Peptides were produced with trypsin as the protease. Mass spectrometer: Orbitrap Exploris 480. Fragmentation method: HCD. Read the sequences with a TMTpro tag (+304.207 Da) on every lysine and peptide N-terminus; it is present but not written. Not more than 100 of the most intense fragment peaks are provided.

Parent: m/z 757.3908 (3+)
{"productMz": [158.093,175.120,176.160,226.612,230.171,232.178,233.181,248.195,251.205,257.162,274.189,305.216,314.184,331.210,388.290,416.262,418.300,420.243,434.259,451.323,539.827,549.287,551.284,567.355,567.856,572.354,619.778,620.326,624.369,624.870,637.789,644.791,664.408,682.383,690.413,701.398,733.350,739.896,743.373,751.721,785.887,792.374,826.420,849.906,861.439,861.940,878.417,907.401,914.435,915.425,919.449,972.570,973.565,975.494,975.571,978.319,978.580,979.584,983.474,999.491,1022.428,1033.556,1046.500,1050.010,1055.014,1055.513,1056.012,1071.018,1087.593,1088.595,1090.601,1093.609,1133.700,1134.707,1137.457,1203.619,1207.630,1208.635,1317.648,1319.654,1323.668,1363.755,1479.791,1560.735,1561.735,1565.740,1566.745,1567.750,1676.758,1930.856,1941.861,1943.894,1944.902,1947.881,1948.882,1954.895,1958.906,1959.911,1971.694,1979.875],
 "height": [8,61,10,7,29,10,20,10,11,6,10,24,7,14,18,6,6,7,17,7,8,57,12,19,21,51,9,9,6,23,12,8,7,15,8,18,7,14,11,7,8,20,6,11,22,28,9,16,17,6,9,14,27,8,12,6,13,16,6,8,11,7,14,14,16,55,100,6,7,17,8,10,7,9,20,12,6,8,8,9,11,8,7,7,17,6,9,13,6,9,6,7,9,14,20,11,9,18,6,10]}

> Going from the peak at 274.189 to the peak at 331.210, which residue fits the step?
The gap equals 57.021 and corresponds to glycine (G), which has a residue mass of 57.021.

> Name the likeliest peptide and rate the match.
1) EDAGDDDDKEGAIGVR - 99%

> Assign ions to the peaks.
| m/z | ion |
|---|---|
| 175.12 | y1 |
| 549.29 | b2 |
| 572.35 | y6 |
| 861.94 | y14(2+) M+1 |
| 305.22 | whole tag |
| 624.87 | y9(2+) |
| 861.44 | y14(2+) |
| 567.86 | y8(2+) M+1 |
| 792.37 | b5 |
| 1137.46 | b8 |
| 567.36 | y8(2+) |
| 701.40 | y7 |
| 434.26 | b1 |
| 907.40 | b6 |
| 682.38 | y10(2+) |
| 739.90 | y11(2+) |
| 331.21 | y3 |
| 1022.43 | b7 |
| 849.91 | b10(2+) |
| 274.19 | y2 |
| 878.42 | b11(2+) |
| 1134.71 | y8 M+1 |
| 620.33 | b3 |
| 1363.76 | y10 |
| 690.41 | int(KEGA) |
| 158.09 | y1-17 |
| 314.18 | y3-17 |
| 1133.70 | y8 |
| 257.16 | y2-17 |

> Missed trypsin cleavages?
1 altogether: after K9.